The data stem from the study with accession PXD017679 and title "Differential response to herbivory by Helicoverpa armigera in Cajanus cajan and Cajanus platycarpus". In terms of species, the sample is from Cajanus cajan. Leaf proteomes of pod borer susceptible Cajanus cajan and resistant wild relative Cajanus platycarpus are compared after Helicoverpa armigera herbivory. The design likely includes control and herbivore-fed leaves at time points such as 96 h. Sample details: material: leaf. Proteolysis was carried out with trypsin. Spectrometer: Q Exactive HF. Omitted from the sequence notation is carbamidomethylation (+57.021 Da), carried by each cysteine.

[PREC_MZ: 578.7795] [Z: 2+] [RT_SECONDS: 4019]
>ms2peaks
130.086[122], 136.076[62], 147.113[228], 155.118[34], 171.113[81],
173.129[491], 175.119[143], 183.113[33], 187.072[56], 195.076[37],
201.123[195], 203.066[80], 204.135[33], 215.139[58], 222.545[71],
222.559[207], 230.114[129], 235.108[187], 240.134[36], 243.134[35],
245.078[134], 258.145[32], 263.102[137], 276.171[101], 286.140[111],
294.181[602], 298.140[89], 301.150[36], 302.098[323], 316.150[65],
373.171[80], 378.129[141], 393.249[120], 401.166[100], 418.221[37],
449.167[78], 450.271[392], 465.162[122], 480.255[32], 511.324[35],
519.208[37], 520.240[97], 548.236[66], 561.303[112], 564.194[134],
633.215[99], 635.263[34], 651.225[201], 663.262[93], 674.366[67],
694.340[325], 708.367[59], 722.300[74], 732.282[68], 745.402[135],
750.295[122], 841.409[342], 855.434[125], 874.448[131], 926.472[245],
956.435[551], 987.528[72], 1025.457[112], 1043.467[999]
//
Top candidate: ISDFDEGVFK (confidence 99%)
Molecular formula: C53H77N11O18; Calculated monoisotopic mass: 1155.5448 Da; Error: -0.3 ppm; Bonds covered: 8 of 9; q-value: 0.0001; Taxon: Cajanus cajan; Neutral mass: 1155.544 Da
Ions assigned:
1043.467 y9
294.181 y2
956.435 y8
173.129 a2
450.271 y4
841.409 y7
694.340 y6
302.098 int(DEG)
147.113 y1
201.123 b2
235.108 int(DF-CO)
378.129 int(DFD)
263.102 int(DF)
245.078 int(DE)
130.086 y1-NH3
465.162 int(SDFD)
393.249 y3
561.303 y5-H2O
1025.457 y9-H2O
286.140 int(EGV)
276.171 y2-H2O
401.166 int(DEGV)
298.140 b3-H2O
203.066 int(SD)
449.167 int(FDEG)
316.150 b3
187.072 int(EG)
183.113 b2-H2O